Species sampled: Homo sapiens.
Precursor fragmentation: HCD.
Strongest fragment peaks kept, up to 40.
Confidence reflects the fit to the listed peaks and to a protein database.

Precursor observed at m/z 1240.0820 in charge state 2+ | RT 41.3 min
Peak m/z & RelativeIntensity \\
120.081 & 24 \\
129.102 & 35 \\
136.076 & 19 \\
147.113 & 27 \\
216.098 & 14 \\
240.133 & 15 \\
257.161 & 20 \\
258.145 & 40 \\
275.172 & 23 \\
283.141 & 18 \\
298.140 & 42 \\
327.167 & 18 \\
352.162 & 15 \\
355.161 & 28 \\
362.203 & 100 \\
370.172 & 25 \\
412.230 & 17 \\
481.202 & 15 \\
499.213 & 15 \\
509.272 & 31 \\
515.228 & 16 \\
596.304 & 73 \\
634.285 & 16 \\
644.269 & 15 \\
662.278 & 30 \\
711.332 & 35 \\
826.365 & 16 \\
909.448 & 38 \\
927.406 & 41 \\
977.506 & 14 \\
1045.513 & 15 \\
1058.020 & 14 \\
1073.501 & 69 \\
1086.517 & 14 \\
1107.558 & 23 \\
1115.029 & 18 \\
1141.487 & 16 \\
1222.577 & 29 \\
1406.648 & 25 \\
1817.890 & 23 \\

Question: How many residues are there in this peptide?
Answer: 23 residues long.

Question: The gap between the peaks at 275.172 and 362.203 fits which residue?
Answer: The observed gap, 87.031, agrees with the residue mass of serine (S), 87.032.

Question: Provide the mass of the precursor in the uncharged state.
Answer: The value is 2478.149 Da, the product of (m/z − 1.00728) and 2.

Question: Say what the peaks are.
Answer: 147.113: y1 +K; 275.172: y2 +Q; 362.203: y3 +S; 509.272: y4 +F; 596.304: y5 +S; 711.332: y6 +D; 826.365: y7 +D; 927.406: y8 +T; 1406.648: y12; 1817.890: y16; 909.448: y16++; 1058.020: y19++ +PAE; 1086.517: y20++ +G; 1115.029: y21++ +G; 662.278: b7; 1073.501: b11; 129.102: y1-H2O; 257.161: y2-H2O; 258.145: y2-NH3; 515.228: b6-H2O; 644.269: b7-H2O; 634.285: a7; 1045.513: a11; 216.098: SQ internal; 283.141: GGPA internal; 298.140: PAE internal; 355.161: GPAE internal; 412.230: PASR internal; 120.081: F immonium; 136.076: Y immonium

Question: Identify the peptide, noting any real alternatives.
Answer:
#1 YSGGPAEPASRPPWVTDDSFSQK - high, 99%

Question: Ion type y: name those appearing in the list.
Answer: y1, y2, y3, y4, y5, y6, y7, y8, y12, y16, y19, y20 and y21.